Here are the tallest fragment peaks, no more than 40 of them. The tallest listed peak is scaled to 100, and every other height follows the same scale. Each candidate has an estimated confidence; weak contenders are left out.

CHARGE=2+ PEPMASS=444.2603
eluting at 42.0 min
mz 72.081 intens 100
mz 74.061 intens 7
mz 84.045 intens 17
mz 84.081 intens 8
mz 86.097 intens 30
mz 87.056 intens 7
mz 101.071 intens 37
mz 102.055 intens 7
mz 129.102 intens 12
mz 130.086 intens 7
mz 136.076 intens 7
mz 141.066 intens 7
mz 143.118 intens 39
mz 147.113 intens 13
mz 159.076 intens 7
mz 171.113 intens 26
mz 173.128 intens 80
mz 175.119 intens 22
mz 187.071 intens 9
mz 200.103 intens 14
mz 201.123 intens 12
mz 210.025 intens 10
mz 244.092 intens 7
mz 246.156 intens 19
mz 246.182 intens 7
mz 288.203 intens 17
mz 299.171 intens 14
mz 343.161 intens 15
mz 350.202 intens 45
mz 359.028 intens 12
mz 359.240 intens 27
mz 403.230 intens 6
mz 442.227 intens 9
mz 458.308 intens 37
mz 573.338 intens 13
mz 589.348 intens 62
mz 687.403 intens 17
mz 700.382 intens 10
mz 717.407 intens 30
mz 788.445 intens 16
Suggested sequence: VAQMVIAR - secure, 99%
Monoisotopic mass: 886.5059 Da
Mass error: +0.2 ppm
Cleavages seen: 7 of 7
Protein match: Deoxyuridine 5'-triphosphate nucleotidohydrolase (dut, D8DU86)
Protein positions: 110-117
Taxon: Segatella baroniae
Order not shown by the fragments: none
Identified fragments: 175.119 -> y1 +R, 246.156 -> y2 +A, 359.240 -> y3 +I, 458.308 -> y4 +V, 589.348 -> y5 +M, 717.407 -> y6 +Q, 788.445 -> y7 +A, 171.113 -> b2 +VA, 299.171 -> b3 +Q, 700.382 -> y6-NH3, 143.118 -> a2, 200.103 -> internal AQ, 72.081 -> imm V, 84.045 -> imm Q-NH3, 86.097 -> imm L/I, 101.071 -> imm Q

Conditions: The sample comes from Segatella baroniae B14. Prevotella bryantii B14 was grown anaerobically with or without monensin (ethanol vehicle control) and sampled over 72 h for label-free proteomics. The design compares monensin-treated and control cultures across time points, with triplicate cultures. The sample: strain: B14; material: cells; medium: M2-B. Cleavage enzyme: trypsin. Run on Q Exactive HF, fragmented with HCD.